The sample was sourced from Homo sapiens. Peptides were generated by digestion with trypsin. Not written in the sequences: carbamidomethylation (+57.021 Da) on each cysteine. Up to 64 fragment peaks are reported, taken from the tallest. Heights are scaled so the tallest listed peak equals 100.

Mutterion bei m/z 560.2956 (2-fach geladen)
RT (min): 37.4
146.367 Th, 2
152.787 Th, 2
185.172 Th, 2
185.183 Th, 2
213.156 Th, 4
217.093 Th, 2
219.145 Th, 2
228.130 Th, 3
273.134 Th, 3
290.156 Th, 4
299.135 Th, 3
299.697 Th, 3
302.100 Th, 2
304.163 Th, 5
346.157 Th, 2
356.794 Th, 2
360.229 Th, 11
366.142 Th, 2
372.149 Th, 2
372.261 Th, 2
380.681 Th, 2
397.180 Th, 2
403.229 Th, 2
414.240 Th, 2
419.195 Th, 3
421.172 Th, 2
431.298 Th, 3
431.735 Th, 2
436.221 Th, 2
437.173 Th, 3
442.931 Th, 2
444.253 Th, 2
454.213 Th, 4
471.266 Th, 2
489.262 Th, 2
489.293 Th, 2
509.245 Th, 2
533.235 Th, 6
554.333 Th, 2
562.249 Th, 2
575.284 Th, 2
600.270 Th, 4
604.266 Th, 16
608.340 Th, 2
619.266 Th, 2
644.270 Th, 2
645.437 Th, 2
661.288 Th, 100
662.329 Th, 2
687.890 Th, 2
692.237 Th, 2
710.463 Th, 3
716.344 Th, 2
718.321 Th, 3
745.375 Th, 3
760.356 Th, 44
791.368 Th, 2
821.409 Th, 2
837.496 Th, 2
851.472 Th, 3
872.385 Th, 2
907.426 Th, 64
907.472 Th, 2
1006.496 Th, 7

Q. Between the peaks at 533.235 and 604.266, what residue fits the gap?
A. It works out to 71.031, which fits alanine (A) (residue mass 71.037).

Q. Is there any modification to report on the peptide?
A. No.

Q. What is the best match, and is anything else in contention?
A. LVFVGANEDR (98%)

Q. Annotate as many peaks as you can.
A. y6 at 661.288, y8 at 907.426, y7 at 760.356, y5 at 604.266, b3 at 360.229, y9 at 1006.496, y4 at 533.235, int. FVG at 304.163, b2 at 213.156, y8^2 at 454.213, y3 at 419.195, y6-NH3 at 644.270, y7^2 at 380.681, int. GANE at 372.149

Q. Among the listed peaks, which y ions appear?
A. y3, y4, y5, y6, y7, y8 and y9.

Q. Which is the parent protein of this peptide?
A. Peroxisomal ATPase PEX6 (PEX6, Q13608), residues 867 to 876.

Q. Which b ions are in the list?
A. b2 and b3.

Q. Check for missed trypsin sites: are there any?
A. No site was missed.